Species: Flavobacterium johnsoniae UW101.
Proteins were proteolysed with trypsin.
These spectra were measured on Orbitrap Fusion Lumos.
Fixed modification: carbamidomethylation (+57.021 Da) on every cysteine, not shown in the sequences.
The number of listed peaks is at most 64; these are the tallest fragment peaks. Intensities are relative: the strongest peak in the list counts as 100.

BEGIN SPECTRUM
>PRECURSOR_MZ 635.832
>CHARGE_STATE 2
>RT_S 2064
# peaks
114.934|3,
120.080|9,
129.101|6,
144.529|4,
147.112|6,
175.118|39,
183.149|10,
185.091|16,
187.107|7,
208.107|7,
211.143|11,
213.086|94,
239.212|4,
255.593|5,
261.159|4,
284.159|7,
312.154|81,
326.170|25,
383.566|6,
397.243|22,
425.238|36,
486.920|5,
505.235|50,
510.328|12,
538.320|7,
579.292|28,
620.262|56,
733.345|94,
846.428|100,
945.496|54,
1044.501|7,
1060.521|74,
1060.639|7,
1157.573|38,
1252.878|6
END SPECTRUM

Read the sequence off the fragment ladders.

The precursor's neutral mass is 1269.649 Da, given m/z 635.832 and charge 2+.

y series, read from the C-terminus, beginning at water plus a proton (19.018):
y1 175.118: +156.100 = R
y ion 505.235: +330.117 = residues left unassigned
y ion 620.262: +115.027 = D
y ion 733.345: +113.083 = L/I
y ion 846.428: +113.083 = L/I
y ion 945.496: +99.068 = V
y ion 1060.521: +115.025 = D
y ion 1157.573: +97.052 = P
Mass difference, last y ion to MH+: 113.08 = L/I

b ions in order from the N-terminus, measured from a proton (1.007):
b2 211.143: +210.136 = a gap that fits L/I + P (order open)
b3 326.170: +115.027 = D
b4 425.238: +99.068 = V
b5 538.320: +113.082 = L/I

Result: LPDVLLD<gap 330.117>R, incomplete where a mass is shown. L = Leu or Ile.

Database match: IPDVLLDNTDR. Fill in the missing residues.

330.117 Da is NTD, whose residues add up to 330.118.
The peptide's calculated mass is 1269.656 Da.

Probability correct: 99%
Annotated peaks: {"175.118": "y1", "505.235": "y4", "620.262": "y5", "733.345": "y6", "846.428": "y7", "945.496": "y8", "1060.521": "y9", "1157.573": "y10", "579.292": "y10(2+)", "211.143": "b2", "326.170": "b3", "425.238": "b4", "538.320": "b5", "183.149": "a2", "397.243": "a4", "510.328": "a5", "185.091": "internal PD-CO", "213.086": "internal PD", "312.154": "internal PDV"}